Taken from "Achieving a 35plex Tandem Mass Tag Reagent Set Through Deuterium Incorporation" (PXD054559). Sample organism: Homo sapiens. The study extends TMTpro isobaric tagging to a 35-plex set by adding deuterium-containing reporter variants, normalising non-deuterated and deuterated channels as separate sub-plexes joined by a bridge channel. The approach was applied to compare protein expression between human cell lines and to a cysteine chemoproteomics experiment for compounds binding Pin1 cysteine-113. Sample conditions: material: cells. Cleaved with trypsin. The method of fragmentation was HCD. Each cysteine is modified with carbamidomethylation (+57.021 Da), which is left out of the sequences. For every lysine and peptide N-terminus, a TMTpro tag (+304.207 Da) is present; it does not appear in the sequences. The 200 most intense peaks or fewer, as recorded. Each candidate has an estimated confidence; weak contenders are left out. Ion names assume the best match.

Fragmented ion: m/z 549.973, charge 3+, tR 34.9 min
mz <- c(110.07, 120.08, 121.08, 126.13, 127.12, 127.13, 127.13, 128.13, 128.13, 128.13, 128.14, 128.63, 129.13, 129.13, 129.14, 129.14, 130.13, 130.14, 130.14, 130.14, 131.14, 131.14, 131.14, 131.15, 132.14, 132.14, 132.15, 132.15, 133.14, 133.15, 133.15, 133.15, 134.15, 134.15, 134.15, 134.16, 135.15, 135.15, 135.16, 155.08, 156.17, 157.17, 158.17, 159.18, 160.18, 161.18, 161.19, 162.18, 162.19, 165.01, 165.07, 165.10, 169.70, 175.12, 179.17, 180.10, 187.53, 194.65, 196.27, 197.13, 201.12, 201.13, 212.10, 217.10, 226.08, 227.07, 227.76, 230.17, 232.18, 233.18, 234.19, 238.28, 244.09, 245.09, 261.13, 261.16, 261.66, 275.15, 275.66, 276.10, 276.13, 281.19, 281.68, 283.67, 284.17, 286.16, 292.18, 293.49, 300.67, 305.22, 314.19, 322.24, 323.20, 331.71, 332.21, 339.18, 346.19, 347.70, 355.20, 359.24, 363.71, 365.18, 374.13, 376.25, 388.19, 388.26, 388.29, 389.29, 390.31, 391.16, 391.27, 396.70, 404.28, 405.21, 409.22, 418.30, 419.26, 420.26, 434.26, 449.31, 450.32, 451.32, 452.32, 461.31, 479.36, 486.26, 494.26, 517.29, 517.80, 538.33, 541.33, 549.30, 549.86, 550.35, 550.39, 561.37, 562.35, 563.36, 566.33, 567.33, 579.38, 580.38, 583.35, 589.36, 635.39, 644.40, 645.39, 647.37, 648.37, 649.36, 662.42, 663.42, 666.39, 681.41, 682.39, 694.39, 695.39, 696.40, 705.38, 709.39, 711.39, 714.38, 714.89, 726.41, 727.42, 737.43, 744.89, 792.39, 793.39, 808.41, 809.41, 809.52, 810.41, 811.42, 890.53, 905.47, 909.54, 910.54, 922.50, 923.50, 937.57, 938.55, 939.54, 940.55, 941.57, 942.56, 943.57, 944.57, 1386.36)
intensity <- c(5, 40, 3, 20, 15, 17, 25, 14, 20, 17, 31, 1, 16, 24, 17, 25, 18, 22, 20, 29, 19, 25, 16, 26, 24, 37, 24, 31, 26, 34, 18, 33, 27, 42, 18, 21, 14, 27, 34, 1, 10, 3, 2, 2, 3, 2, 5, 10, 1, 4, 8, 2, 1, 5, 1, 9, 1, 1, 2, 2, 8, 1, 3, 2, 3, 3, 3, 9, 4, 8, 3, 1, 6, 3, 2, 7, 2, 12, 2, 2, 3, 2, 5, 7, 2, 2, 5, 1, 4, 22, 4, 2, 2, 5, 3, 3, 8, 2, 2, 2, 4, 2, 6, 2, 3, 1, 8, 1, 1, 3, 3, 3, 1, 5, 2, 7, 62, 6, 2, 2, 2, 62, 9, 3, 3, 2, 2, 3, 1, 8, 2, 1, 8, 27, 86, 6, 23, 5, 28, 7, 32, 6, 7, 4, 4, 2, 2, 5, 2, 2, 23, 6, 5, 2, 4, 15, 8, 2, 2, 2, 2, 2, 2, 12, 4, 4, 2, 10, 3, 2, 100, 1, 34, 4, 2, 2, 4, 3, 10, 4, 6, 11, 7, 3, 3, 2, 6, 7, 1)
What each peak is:
ion	m/z
y1+ +K	451.32
y2+ +Q	579.38
y3+ +M(+15.99)	726.41
y3++	363.71
b1+ +N	419.26
b2+ +F	566.33
b3+ +Q	694.39
b4+ +D	809.41
b5+ +I	922.50
y2-H2O+	561.37
y2-NH3+	562.35
y2-NH3++	281.68
y3-CH4SO+	662.42
y3-NH3+	709.39
y3-CH4SO++	331.71
y3-NH3++	355.20
y5-CH4SO+	890.53
b4-NH3+	792.39
b5-NH3+	905.47
a1+	391.27
a2+	538.33
a3+	666.39
internal-QD	244.09
internal-IM(+15.99)	261.13
internal-M(+15.99)Q	276.10
internal-FQ	276.13
internal-FQD	391.16
imm. F	120.08
whole tag	305.22
tag reporter	126.13
tag reporter	127.12
tag reporter	127.13
tag reporter	127.13
tag reporter	128.13
tag reporter	128.13
tag reporter	128.13
tag reporter	128.14
tag reporter	129.13
tag reporter	129.13
tag reporter	129.14
tag reporter	129.14
tag reporter	130.13
tag reporter	130.14
tag reporter	130.14
tag reporter	130.14
tag reporter	131.14
tag reporter	131.14
tag reporter	131.14
tag reporter	131.15
tag reporter	132.14
tag reporter	132.14
tag reporter	132.15
tag reporter	132.15
tag reporter	133.14
tag reporter	133.15
tag reporter	133.15
tag reporter	133.15
tag reporter	134.15
tag reporter	134.15
tag reporter	134.15
tag reporter	134.16
tag reporter	135.15
tag reporter	135.15
tag reporter	135.16
imm. F isotope	121.08
y3-CH4SO++ isotope	332.21
b1+ isotope	420.26
y1+ isotope	452.32
y2-NH3+ isotope	563.36
b2+ isotope	567.33
y2+ isotope	580.38
y3-CH4SO+ isotope	663.42
b3+ isotope	695.39
y3+ isotope	727.42
b4-NH3+ isotope	793.39
b4+ isotope	810.41
b4+ 2nd isotope	811.42
b5+ isotope	923.50
Sequence: NFQDIM(+15.99)QK
Reliability: 0.99
Modifications: oxidation on M6 | Chemical formula: C60[13C]14H120N14[15N]4O21S | Theoretical neutral mass: 1646.8947 Da | Explained intensity: 74% | Backbone bonds with an ion: 7 of 7 | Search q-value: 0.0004 | Source protein: 5-aminolevulinate synthase, non-specific, mitochondrial (ALAS1, P13196) | Protein positions: 169-176 | Measured neutral mass: 1646.897 Da